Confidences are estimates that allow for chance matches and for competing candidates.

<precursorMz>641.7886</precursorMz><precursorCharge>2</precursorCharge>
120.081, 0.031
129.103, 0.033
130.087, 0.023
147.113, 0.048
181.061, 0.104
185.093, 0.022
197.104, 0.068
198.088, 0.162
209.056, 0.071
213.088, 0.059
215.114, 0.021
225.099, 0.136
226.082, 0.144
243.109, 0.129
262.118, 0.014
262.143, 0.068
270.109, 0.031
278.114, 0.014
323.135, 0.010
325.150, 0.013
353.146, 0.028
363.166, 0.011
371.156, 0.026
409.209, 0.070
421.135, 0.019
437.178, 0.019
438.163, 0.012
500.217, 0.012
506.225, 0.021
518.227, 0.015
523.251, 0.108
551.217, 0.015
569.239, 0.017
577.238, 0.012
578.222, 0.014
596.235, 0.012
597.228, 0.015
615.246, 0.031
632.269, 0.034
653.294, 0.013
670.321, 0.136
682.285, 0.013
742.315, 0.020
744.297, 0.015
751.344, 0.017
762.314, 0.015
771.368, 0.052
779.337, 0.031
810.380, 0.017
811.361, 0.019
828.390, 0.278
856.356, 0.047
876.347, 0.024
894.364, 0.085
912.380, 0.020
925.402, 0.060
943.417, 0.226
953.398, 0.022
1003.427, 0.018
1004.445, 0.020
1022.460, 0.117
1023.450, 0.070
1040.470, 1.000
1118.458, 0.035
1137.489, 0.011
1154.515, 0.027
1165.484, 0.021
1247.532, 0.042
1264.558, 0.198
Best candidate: QNPDGTFNFDK (confident)
Chemical formula: C56H79N15O20; Monoisotopic mass: 1281.5626 Da; Explained intensity: 74%; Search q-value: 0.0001; Observed mass: 1281.563 Da
Fragment annotation:
120.081: immonium F
129.103: y1-H2O
130.087: y1-NH3
147.113: y1
185.093: int(PD-CO)
213.088: int(PD)
215.114: a2
225.099: b2-H2O
226.082: b2-NH3
243.109: b2
262.118: int(FN)
262.143: y2
270.109: int(PDG)
323.135: b3-NH3
363.166: int(TFN)
371.156: int(PDGT)
409.209: y3
437.178: b4-H2O
438.163: b4-NH3
506.225: y4-NH3
518.227: int(PDGTF)
523.251: y4
596.235: b6-NH3
632.269: int(PDGTFN)
653.294: y5-NH3
670.321: y5
742.315: b7-H2O
771.368: y6
810.380: y7-H2O
811.361: y7-NH3
828.390: y7
856.356: b8-H2O
925.402: y8-H2O
943.417: y8
1003.427: b9-H2O
1022.460: y9-H2O
1023.450: y9-NH3
1040.470: y9
1118.458: b10-H2O
1137.489: y10-NH3
1154.515: y10

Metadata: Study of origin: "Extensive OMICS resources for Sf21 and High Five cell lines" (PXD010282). Species listed for the study: Spodoptera frugiperda and Trichoplusia ni. The sample: strain: High Five; material: cells; extract: tryptic peptides, high pH reversed-phase prefractionated; method: MaxQuant Andromeda peak list, HCD FTMS. The proteins underwent trypsin digestion. Fragment m/z values are singly charged equivalents where a charge could be assigned, and as recorded otherwise.